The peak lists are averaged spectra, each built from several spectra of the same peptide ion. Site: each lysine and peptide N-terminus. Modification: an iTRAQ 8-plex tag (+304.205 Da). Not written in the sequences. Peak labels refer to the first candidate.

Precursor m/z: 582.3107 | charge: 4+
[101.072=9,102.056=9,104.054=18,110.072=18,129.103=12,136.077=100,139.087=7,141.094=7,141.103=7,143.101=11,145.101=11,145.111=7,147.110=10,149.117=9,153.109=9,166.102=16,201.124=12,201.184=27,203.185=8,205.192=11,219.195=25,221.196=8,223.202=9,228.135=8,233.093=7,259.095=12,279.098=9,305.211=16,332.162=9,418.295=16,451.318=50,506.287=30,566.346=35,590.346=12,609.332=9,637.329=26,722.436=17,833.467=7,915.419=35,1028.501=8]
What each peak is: Imm-Q 101.07 | Imm-M 104.05 | Imm-Y 136.08 | int. VQ 228.14 | int. YD 279.10 | intact tag 305.21 | y1 451.32 | b3 506.29 | y2 566.35 | a4 609.33 | b4 637.33 | y4 722.44 | y5-NH3 833.47 | b6 915.42 | b7 1028.50
ID: SGGMYDIYSVVQGVDK (probable)
Mods: only the fixed ones | Explained intensity: 57% | Organism: Escherichia coli | Stretches of unproven order: S1-G3, Y5-D6, Y8-Q12, G13-V14

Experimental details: Source organism: Escherichia coli. Fragmentation mode: HCD.